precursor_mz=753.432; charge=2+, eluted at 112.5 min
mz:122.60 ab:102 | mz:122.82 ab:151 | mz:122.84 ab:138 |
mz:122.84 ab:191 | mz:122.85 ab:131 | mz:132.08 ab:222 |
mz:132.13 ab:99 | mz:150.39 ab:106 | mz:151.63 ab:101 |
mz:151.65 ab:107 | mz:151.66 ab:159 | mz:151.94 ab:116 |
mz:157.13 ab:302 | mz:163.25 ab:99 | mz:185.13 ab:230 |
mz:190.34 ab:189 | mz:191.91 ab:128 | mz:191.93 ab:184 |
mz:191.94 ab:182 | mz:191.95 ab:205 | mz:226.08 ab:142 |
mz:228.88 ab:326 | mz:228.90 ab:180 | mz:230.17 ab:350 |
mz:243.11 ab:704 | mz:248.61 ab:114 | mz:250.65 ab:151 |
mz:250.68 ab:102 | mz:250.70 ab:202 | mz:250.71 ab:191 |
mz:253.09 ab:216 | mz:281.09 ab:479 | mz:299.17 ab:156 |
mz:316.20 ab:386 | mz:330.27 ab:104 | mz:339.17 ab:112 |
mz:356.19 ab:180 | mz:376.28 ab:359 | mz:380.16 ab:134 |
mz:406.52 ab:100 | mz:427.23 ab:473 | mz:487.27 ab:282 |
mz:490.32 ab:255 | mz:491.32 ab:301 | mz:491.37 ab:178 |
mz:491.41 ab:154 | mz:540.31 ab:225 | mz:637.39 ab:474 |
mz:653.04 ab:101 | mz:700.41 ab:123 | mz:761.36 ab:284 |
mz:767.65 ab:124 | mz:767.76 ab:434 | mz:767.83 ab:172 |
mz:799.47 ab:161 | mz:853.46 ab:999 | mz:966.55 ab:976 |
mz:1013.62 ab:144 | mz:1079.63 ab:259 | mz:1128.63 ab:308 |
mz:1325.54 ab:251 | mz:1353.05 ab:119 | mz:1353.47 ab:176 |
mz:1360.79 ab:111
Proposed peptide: ALNQIITDFNK(tmt) (0.99)
Elemental formula: C65[13C]4H113N16[15N]O20
Calculated monoisotopic mass: 1504.8452 Da
Share of listed intensity explained: 35%
Bonds covered: 8 of 10
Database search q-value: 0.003
Precursor neutral mass: 1504.849 Da
Fragment ions:
ion	m/z
y1	376.28
y2	490.32
y3	637.39
y5	853.46
y6	966.55
y7	1079.63
b2	185.13
b3	299.17
b4	427.23
b5	540.31
a2	157.13
internal-LNQ	356.19
tag ion	230.17

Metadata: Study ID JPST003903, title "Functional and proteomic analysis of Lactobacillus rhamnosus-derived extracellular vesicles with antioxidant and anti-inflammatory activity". The sample is from Lacticaseibacillus rhamnosus. Sample conditions: strain: BS-Pro-8 (KCTC 15876BP); material: bacterial vesicles (extracellular vesicles and cell-derived vesicles, pooled); method: TMT 6-plex, nano-LC C18, Orbitrap Exploris 480; tmt channels: extracellular vesicles and cell-derived vesicles. Protein cleavage by trypsin. The technique used to fragment the peptides was HCD.